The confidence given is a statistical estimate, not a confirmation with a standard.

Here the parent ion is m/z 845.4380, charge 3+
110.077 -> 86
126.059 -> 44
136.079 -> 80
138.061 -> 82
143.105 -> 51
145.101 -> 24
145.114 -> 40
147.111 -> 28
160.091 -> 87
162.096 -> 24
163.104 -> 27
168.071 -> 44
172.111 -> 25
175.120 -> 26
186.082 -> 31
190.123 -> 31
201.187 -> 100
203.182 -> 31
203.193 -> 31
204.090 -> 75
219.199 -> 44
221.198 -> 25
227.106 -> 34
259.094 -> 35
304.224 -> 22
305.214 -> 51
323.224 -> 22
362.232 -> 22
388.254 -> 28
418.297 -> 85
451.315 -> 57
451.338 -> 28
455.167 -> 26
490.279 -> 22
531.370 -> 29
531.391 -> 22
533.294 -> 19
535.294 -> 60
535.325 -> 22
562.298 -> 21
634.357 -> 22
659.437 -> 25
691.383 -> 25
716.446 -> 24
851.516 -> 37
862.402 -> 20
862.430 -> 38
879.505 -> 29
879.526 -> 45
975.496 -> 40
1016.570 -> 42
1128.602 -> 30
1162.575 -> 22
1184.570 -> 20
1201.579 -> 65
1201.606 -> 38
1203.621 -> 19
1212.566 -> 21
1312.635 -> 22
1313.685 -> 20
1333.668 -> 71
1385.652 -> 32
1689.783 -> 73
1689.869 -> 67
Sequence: [+304.2054]-LIQGYHAMDPELQATSASAAR (90%)
Molecular formula: C102[13C]7H176N31[15N]O35S; Calculated mass: 2533.2902 Da; Mass error: +0.8 ppm; Share of listed intensity explained: 19%; Bonds covered: 9 of 20; Measured neutral mass: 2533.292 Da
Peaks accounted for: [(175.120, "y1+"), (305.214, "cleaved tag"), (418.297, "b1+"), (531.391, "b2+"), (562.298, "y6+"), (659.437, "b3+"), (862.430, "y9+"), (879.526, "b5+"), (1016.570, "b6+"), (1184.570, "y12-NH3+"), (1201.606, "y12+"), (1333.668, "b9+")]

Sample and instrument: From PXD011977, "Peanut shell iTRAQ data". This one is from Arachis hypogaea. Experimental condition: run type: fraction series; material: shell; extract: high-pH reversed-phase peptide fraction; itraq channels: mixed treatment conditions. Proteolytic enzyme: trypsin. Data were collected on TripleTOF 5600.